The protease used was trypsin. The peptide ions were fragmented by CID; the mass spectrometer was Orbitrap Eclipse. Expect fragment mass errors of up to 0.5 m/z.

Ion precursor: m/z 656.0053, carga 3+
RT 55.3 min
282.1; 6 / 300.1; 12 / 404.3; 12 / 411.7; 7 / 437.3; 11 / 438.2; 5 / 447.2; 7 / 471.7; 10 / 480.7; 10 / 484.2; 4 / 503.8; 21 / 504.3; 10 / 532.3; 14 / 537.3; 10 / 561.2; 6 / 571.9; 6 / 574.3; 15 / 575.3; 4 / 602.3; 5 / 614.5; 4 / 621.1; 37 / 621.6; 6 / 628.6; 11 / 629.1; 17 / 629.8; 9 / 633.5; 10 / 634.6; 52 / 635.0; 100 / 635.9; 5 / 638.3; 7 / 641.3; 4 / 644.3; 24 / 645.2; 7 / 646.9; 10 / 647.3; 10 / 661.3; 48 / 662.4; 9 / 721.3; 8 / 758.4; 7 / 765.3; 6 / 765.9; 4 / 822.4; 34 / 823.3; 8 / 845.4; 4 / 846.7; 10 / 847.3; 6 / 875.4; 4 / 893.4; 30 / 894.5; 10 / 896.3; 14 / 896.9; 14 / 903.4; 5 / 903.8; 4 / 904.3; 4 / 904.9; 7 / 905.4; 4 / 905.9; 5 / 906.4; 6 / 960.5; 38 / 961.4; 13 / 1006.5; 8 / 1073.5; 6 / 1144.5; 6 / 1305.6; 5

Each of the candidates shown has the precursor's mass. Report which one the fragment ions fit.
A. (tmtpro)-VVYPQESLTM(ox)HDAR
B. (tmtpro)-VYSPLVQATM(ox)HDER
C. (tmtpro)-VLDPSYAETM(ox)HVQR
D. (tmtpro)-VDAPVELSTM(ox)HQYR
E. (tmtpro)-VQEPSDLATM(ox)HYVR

(tmtpro)-VQEPSDLATM(ox)HYVR, labeled E.

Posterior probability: 99%
Ion assignments: {"404.3": "b(1)", "411.7": "y(6)^2", "437.3": "y(3)", "447.2": "y(7)^2", "480.7": "b(6)^2", "503.8": "y(8)^2", "532.3": "b(2)", "537.3": "b(7)^2", "561.2": "y(9)^2", "574.3": "y(4)", "575.3": "y(4) M+1", "614.5": "b(9)-H2O^2", "644.3": "b(3)-NH3 or y(11)-H2O^2", "661.3": "b(3)", "662.4": "b(3) M+1", "721.3": "y(5)", "758.4": "b(4)", "765.3": "b(11)^2", "822.4": "y(6)", "823.3": "y(6) M+1", "845.4": "b(5)", "846.7": "b(12)^2", "875.4": "y(7)-H2O", "893.4": "y(7)", "894.5": "y(7) M+1", "896.3": "b(13)^2", "960.5": "b(6)", "961.4": "b(6) M+1", "1006.5": "y(8)", "1073.5": "b(7)", "1144.5": "b(8)", "1305.6": "y(11)"}